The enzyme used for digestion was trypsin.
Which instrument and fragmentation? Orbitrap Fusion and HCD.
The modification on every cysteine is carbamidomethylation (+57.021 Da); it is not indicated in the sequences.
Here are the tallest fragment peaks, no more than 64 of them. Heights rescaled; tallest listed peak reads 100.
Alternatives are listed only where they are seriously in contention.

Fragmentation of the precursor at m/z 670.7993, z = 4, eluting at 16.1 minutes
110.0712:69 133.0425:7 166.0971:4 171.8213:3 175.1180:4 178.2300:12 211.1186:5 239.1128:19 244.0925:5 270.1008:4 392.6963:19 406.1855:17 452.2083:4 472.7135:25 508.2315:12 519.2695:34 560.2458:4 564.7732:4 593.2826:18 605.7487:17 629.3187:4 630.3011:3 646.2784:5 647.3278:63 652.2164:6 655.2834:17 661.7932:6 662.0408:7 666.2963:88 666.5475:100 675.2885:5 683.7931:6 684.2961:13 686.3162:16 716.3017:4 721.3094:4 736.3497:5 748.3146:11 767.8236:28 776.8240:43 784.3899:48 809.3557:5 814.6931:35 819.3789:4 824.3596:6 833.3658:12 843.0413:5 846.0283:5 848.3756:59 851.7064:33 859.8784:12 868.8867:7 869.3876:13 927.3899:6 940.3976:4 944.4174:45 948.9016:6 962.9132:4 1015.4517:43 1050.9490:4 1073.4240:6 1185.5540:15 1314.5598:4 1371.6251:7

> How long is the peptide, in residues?
23 residues.

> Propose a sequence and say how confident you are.
HTANRPEDECVGEGLACHQLCAR (secure, 99%)

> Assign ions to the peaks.
175.1180 y(1) | 406.1855 y(3) | 519.2695 y(4) | 647.3278 y(5) | 784.3899 y(6) | 392.6963 y(6)++ | 944.4174 y(7) | 472.7135 y(7)++ | 1015.4517 y(8) | 508.2315 y(8)++ | 564.7732 y(9)++ | 1185.5540 y(10) | 593.2826 y(10)++ | 1371.6251 y(12) | 686.3162 y(12)++ | 1050.9490 y(18)++ | 814.6931 y(21)+++ | 848.3756 y(22)+++ | 239.1128 b(2) | 605.7487 b(10)++ | 655.2834 b(11)++ | 683.7931 b(12)++ | 748.3146 b(13)++ | 776.8240 b(14)++ | 833.3658 b(15)++ | 868.8867 b(16)++ | 948.9016 b(17)++ | 721.3094 b(19)+++ | 630.3011 y(5)-NH3 | 927.3899 y(7)-NH3 | 452.2083 b(8)-H2O++ | 646.2784 b(11)-H2O++ | 767.8236 b(14)-H2O++ | 824.3596 b(15)-H2O++ | 859.8784 b(16)-H2O++ | 211.1186 a(2) | 666.2963 parent-H2O++++ | 666.5475 parent-NH3++++ | 244.0925 int(GEG) | 110.0712 Imm-H | 133.0425 Imm-C(cam) | 869.3876 b(16)++ isotope

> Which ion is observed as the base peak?
Ion parent-NH3++++ is the peak at m/z 666.5475: the whole peptide after loss of ammonia.

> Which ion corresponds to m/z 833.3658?
The peak at m/z 833.3658 belongs to b(15)++, i.e. the first 15 residues (HTANRPEDECVGEGL), charge 2+.